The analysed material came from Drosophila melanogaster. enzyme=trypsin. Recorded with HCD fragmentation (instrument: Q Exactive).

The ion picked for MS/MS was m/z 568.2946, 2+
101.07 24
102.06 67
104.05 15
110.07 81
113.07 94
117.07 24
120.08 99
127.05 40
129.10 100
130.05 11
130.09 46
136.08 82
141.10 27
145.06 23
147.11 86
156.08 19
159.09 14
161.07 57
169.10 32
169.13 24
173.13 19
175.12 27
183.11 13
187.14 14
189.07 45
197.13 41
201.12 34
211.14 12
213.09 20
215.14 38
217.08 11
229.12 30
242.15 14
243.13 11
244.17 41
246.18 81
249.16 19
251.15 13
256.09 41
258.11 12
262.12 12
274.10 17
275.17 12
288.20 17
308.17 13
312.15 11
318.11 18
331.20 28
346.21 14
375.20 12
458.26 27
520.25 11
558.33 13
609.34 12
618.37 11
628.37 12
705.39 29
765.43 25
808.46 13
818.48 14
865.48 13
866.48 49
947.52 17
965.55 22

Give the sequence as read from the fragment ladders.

Precursor: m/z 568.2946; charge: 2+; neutral mass: 1134.575 Da.

y ions: C-terminus first, starting mass water plus a proton (19.018):
y1 147.11: +128.09 = K
y2 244.17: +97.06 = P
y3 331.20: +87.03 = S
y5 558.33: +227.13 = a gap that may be A + R, or L/I + N, or Q + V (this step gives no order)
y6 705.39: +147.06 = F
y7 818.48: +113.09 = L/I
y8 947.52: +129.04 = E
From the last y ion to the intact peptide (MH+): 188.06 = a gap that may be G + M, or S + T (this step gives no order)

With a proton (1.007) as the starting point, the b ladder from the N-terminus reads:
b2 189.07: +188.06 = a gap that may be G + M, or S + T (this step gives no order)
b3 318.11: +129.04 = E

Combined: [188.06]ELF[227.13]SPK. These steps give only the mass of each gap. L = Leu or Ile.

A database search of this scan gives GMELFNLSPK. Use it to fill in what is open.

- GM: calculated 188.062, observed 188.06
- NL: calculated 227.127, observed 227.13
Its calculated mass is 1134.574 Da, and the precursor gives 1134.575.

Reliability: firm, 99%
Fragment ions: 147.11 is y1, 244.17 is y2, 331.20 is y3, 558.33 is y5, 705.39 is y6, 818.48 is y7, 947.52 is y8, 189.07 is b2, 318.11 is b3, 129.10 is y1-18, 130.09 is y1-17, 161.07 is a2, 375.20 is internal-LFN, 102.06 is imm E, 104.05 is imm M, 120.08 is imm F